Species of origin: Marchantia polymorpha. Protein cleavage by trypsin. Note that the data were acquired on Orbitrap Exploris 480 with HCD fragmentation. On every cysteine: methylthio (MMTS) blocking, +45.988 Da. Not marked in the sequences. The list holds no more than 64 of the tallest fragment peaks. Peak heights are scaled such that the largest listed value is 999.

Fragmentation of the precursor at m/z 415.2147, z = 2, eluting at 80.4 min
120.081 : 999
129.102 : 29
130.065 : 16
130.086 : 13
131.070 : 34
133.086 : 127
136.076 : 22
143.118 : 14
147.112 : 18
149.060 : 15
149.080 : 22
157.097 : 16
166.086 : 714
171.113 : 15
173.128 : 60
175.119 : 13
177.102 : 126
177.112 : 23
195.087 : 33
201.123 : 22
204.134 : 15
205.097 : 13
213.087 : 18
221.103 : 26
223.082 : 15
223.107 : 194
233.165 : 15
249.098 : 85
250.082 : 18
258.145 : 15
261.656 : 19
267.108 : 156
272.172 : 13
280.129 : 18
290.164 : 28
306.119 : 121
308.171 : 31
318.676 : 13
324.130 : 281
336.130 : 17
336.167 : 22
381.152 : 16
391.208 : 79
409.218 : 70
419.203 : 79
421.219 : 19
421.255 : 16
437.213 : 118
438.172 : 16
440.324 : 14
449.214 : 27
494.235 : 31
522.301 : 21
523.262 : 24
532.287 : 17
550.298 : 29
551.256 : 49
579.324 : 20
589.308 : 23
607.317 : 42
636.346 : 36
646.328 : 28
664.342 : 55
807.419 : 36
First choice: EHGLLGGF
Probability: 0.99
Lower-ranked matches: none in contention
Mods: none | Monoisotopic mass: 828.4130 Da | Precursor mass error: +2.2 ppm | Backbone bonds with an ion: 6 of 7 | Organism: Marchantia polymorpha
Explained peaks:
- 166.086: y1
- 223.107: y2
- 280.129: y3
- 267.108: b2
- 324.130: b3
- 437.213: b4
- 550.298: b5
- 607.317: b6
- 664.342: b7
- 205.097: y2-H2O
- 249.098: b2-H2O
- 306.119: b3-H2O
- 419.203: b4-H2O
- 532.287: b5-H2O
- 589.308: b6-H2O
- 646.328: b7-H2O
- 409.218: a4
- 522.301: a5
- 579.324: a6
- 636.346: a7
- 143.118: GL-CO internal
- 171.113: GL internal
- 195.087: HG internal
- 308.171: HGL internal
- 421.255: HGLL internal
- 120.081: imm(F)